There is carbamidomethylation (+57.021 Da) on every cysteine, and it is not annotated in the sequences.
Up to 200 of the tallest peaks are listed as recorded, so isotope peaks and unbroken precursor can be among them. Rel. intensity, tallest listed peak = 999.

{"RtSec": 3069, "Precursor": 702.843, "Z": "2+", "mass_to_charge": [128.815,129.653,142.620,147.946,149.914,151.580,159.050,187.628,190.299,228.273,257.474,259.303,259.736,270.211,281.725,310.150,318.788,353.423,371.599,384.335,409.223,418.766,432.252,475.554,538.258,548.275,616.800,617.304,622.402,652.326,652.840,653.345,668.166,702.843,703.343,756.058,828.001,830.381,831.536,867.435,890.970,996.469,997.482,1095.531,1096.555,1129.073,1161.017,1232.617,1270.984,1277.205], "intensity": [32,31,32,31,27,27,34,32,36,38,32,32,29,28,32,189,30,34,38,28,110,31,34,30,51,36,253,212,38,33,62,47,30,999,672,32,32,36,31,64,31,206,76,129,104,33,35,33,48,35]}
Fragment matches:
867.435 y6
996.469 y7
1095.531 y8
548.275 y8++
1232.617 y9
616.800 y9++
652.326 y10++
310.150 b3
409.223 b4
538.258 b5
830.381 b7
702.843 precursor++
617.304 y9++ isotope
703.343 precursor++ isotope
Match: TAHVEYETAK[+100.0160]R 90%
Intensity explained: 69%
Organism: Saccharomyces cerevisiae
Neutral mass: 1403.671 Da
Cleavage: one end was not made by the enzyme

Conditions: This one is from Saccharomyces cerevisiae. Conditions of this sample: material: mitochondria (mitoplasts); genotype: wild type; extract: anti-succinyllysine enrichment. Protein digestion was performed with trypsin. Mass spectrometer LTQ Orbitrap Elite, fragmentation HCD.